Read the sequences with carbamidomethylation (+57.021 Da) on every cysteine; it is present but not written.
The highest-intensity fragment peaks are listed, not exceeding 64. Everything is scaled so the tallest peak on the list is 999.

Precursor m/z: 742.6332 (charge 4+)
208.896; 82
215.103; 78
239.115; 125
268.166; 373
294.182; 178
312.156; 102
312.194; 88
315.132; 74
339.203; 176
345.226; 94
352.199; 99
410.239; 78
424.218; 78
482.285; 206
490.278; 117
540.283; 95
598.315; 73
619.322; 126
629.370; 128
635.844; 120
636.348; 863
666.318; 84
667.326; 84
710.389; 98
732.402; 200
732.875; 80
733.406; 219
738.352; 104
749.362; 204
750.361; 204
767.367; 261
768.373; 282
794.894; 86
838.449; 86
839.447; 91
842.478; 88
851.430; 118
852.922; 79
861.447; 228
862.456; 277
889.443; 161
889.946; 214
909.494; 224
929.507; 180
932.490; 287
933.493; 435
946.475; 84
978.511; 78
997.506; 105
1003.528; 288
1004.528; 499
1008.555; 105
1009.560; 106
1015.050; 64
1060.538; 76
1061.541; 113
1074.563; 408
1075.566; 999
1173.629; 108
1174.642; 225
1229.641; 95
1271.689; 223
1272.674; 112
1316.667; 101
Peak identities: 239.115 (b2); 345.226 (y3); 352.199 (b3); 482.285 (y4); 666.318 (b6); 710.389 (y6); 749.362 (b7-18); 767.367 (b7); 838.449 (y7); 839.447 (y7 isotope); 851.430 (y15-18^2); 889.946 (b17-18^2); 909.494 (y8); 1008.555 (y9); 1009.560 (y9 isotope); 1060.538 (b10-18); 1061.541 (b10-17); 1173.629 (b11-18)
Peptide call: THLQDATPLTLGQEFSGYVAQLDHGIR [fairly confident]
Molecular formula: C131H203N37O42 | Calculated mass: 2966.4886 Da | Mass error: +5.1 ppm | Explained intensity: 21% | Backbone bonds with an ion: 10 of 26 | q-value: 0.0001 | Protein match: Fumarate hydratase class II (fumC, A0AA88Z5H1) | Location: 188-214

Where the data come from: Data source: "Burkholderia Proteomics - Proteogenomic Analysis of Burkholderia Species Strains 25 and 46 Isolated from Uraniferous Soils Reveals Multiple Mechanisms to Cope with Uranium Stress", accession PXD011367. The sample was prepared from Burkholderia sp. H5.7(2011). The sample: strain: SRS-46; genome: SAMN08567954; material: cells; treatment: untreated (no uranium); dose: 0 µM uranium; time: 1 day; medium: 4 M medium with 0.04% yeast extract. Proteins were digested with trypsin. For these measurements the instrument was Q Exactive.